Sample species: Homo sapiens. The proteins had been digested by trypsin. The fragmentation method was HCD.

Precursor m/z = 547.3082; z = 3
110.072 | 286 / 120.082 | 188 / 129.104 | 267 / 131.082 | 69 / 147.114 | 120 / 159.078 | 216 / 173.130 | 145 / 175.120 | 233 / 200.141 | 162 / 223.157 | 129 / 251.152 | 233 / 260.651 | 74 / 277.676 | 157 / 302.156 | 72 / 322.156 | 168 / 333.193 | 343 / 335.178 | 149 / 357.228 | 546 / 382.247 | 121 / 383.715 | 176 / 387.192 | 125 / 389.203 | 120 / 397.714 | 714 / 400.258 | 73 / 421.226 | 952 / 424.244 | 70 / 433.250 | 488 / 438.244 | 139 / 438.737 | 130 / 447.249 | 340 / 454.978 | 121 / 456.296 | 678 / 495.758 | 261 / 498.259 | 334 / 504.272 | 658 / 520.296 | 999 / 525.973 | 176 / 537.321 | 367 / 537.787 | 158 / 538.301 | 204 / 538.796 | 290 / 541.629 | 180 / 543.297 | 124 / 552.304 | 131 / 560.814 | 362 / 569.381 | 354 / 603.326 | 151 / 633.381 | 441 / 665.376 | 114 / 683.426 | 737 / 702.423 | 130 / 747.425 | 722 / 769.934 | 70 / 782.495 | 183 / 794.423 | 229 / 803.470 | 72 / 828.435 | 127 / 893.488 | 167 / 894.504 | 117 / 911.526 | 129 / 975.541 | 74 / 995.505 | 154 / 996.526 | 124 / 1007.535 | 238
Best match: TGKLHQEVNLVVM[Oxidation]R
Estimated probability: 99%
Mods: oxidation on M13
Precursor mass error: +9.3 ppm
Explained intensity: 74%
Protein match: T-cell surface glycoprotein CD4 (CD4, P01730)
Neutral mass: 1638.903 Da
Residues whose order the peaks leave open: K3-L4
Assigned peaks:
y4 520.296
y3 421.226
y6-CH4SO 683.426
y6 747.425
b7 2+ 397.714
y4-CH4SO 456.296
b9 2+ 504.272
y3-CH4SO 357.228
y5 633.381
b5 537.321
b10 2+ 560.814
y5-CH4SO 569.381
b6 2+ 333.193
b8 2+ 447.249
imm H 110.072
b9-NH3 2+ 495.758
b9 1007.535
int(LH) 251.152
y1 175.120
b7 794.423
b2 159.078
y7-CH4SO 782.495
parent-NH3 3+ 541.629
parent-CH4SO 3+ 525.973
y2 322.156
b8 893.488
b8-H2O 2+ 438.244
y9 2+ 552.304
b8-NH3 2+ 438.737
int(LH-CO) 223.157
y9-H2O 2+ 543.297
b4-H2O 382.247
b7-NH3 2+ 389.203
b6 665.376
y4 2+ 260.651
y8 975.541
b4 400.258
y13 2+ 769.934
a2 131.082